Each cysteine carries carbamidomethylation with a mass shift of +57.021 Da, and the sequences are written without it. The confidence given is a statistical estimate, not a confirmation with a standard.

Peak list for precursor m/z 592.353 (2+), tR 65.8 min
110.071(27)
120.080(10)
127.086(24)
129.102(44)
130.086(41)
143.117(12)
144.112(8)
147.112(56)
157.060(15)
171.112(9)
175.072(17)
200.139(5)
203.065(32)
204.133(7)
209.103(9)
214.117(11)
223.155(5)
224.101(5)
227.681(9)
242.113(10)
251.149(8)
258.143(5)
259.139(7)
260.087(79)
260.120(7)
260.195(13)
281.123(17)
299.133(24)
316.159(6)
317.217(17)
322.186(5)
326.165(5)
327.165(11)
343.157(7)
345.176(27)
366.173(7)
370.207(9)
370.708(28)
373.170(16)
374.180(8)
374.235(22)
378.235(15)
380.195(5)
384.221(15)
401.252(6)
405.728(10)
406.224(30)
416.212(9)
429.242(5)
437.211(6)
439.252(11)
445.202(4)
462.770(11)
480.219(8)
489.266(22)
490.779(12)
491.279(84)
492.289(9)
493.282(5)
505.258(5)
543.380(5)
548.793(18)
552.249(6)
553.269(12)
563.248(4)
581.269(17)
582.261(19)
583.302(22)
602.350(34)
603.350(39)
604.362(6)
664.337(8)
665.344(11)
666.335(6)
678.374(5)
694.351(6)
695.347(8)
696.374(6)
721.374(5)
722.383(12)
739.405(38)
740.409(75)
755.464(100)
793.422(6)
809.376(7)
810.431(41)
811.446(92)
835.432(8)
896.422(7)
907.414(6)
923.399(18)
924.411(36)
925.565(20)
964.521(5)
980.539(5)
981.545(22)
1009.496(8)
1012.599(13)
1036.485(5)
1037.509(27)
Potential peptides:
- K(carb)SGLPDLILGK 0.85
Chemical formula: C53H94N14O16 | Share of listed intensity explained: 22% | Backbone bonds with an ion: 8 of 10 | Source protein: Epidermal growth factor receptor substrate 15 (EPS15, P42566) | Position in protein: 45-55 | Stretches of unproven order: P5-D6
Peaks accounted for: 129.102 -> y1-H2O+ | 130.086 -> y1-NH3+ | 144.112 -> a1+ | 147.112 -> y1+ | 204.133 -> y2+ | 242.113 -> b2-NH3+ | 259.139 -> b2+ | 299.133 -> b3-NH3+ | 316.159 -> b3+ | 317.217 -> y3+ | 378.235 -> y7++ | 401.252 -> a4+ | 429.242 -> b4+ | 543.380 -> y5+ | 755.464 -> y7+ | 925.565 -> y9+ | 1012.599 -> y10+

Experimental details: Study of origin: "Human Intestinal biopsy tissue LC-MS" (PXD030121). The biological source of the sample is Homo sapiens. Protease: trypsin. The instrument in this experiment was Orbitrap Exploris 480; ions were fragmented by HCD.